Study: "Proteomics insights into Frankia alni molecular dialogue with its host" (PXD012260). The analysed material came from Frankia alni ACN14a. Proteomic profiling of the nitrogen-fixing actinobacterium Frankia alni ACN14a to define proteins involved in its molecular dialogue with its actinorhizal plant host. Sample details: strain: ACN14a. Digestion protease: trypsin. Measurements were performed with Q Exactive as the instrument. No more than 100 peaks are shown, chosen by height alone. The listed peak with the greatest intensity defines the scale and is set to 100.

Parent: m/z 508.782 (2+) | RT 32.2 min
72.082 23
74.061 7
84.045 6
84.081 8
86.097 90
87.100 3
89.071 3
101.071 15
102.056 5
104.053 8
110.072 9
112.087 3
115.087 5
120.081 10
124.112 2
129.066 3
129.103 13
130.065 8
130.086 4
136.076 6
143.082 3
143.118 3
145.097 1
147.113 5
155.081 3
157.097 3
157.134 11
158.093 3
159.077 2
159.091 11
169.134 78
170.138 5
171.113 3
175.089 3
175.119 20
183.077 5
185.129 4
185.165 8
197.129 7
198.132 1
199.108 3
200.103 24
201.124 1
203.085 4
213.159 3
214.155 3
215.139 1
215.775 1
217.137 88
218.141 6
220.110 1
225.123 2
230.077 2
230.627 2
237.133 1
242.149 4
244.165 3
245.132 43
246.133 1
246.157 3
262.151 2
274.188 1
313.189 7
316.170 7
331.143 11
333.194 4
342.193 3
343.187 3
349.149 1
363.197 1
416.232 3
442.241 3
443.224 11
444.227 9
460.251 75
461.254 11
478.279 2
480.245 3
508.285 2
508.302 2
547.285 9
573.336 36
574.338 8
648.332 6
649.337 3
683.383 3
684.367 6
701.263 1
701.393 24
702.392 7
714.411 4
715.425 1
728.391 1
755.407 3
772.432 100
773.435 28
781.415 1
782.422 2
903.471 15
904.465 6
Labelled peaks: immonium T at 74.061, immonium Q-NH3 at 84.045, immonium L/I at 86.097, immonium L/I iso1 at 87.100, immonium Q at 101.071, immonium M at 104.053, immonium R-NH3 at 112.087, y1-NH3 at 158.093, internal PT-CO at 171.113, internal MA-CO at 175.089, y1 at 175.119, internal PT at 199.108, internal AQ at 200.103, internal MA at 203.085, internal QL-CO at 214.155, a2 at 217.137, a2 iso1 at 218.141, y4 2+ at 230.627, internal QL at 242.149, b2 at 245.132, b2 iso1 at 246.133, y2 at 262.151, internal AQL at 313.189, b3 at 316.170, internal MAQ at 331.143, y6-H2O 2+ at 342.193, y3 at 363.197, y4-H2O at 442.241, y4-NH3 at 443.224, internal MAQL at 444.227, y4 at 460.251, y4 iso1 at 461.254, y5 at 573.336, y5 iso1 at 574.338, y6-H2O at 683.383, y6-NH3 at 684.367, y6 at 701.393, y6 iso1 at 702.392, b7 at 755.407, y7 at 772.432, y7 iso1 at 773.435, y8 at 903.471
Sequences that fit:
1) IMAQLPTSR (99%)
Mods: none
Elemental formula: C43H77N13O13S
Explained intensity: 68%
Bonds covered: 8 of 8
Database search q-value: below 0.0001
Protein match: RNA helicase (rhlE, Q0RCZ1)
Location: 150-158
Species: Frankia alni
Observed mass: 1015.549 Da